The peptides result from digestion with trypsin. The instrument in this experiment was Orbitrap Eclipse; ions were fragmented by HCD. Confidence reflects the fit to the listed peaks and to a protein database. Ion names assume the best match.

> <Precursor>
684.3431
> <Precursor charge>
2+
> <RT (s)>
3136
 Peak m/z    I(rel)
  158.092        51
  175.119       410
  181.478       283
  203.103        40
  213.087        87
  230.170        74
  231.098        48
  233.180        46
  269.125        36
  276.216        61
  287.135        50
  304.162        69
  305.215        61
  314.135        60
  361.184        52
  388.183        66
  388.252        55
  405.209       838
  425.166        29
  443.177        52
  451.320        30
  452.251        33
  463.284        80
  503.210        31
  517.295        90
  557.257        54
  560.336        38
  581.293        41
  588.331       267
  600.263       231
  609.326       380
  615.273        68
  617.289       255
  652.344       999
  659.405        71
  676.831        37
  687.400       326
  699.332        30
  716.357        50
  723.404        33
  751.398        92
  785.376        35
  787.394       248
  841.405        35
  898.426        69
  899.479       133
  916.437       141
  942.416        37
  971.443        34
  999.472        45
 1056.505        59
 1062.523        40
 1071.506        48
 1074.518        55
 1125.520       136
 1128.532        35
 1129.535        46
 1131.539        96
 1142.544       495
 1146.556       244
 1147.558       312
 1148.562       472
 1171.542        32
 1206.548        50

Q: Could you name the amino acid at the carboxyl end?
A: R, arginine.

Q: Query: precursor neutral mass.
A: 1366.672 Da, the result of (m/z minus 1.00728) times 2.

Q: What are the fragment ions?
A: 652.344 -> p-64^2 | 405.209 -> y3 | 175.119 -> y1 | 687.400 -> b4-64 | 588.331 -> b3-64 | 617.289 -> y5 | 787.394 -> y7 | 600.263 -> y5-17 | 916.437 -> y8 | 899.479 -> b6-64 | 751.398 -> b4 | 517.295 -> b2-64 | 898.426 -> y8-18 | 304.162 -> y2 | 388.183 -> y3-17 | 305.215 -> intact tag | 314.135 -> int PDT | 443.177 -> int PDTE | 158.092 -> y1-17 | 287.135 -> y2-17 | 716.357 -> y6 | 581.293 -> b2 | 452.251 -> b1 | 723.404 -> a4 | 503.210 -> y4-17 | 699.332 -> y6-17

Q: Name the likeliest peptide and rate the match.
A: [TMTpro]-M[Oxidation]EAVPDTER
P(correct): 99%
Also possible: none

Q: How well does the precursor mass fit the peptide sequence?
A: -0.5 ppm, based on a calculated m/z of 684.3434.

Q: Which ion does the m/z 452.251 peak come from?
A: m/z 452.251 is labelled b1, which refers to the first residue (M), charge 1+.

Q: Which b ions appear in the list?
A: b1, b2 and b4.